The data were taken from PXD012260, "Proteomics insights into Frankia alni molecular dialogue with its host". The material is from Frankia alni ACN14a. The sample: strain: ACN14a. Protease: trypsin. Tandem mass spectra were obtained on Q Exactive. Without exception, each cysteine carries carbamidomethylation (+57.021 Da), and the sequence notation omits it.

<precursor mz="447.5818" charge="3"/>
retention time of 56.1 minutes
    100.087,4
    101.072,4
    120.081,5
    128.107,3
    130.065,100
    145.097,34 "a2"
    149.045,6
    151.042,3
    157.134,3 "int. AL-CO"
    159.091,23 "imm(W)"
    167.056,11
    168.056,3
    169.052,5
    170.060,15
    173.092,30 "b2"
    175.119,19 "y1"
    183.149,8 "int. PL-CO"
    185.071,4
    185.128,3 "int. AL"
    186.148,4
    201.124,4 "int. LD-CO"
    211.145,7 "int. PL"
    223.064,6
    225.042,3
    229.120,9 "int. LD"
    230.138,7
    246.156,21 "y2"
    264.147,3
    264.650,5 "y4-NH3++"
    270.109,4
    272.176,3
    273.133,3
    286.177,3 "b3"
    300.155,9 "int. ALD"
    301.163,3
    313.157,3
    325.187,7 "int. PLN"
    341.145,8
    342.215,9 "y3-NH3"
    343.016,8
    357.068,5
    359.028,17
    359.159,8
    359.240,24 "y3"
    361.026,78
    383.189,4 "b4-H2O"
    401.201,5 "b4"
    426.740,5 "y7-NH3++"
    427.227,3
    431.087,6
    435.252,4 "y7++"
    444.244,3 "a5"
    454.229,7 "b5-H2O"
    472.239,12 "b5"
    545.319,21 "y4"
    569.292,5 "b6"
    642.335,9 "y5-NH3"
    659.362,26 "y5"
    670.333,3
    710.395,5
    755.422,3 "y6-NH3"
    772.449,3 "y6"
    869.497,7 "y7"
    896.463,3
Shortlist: {"TALDAPLNWIAR": "very high"}
Modified residues: none
Chemical formula: C61H97N17O17
Calculated mass: 1339.7248 Da
Precursor error: -0.9 ppm
Share of listed intensity explained: 49%
Bonds covered: 10 of 11
Neutral mass: 1339.724 Da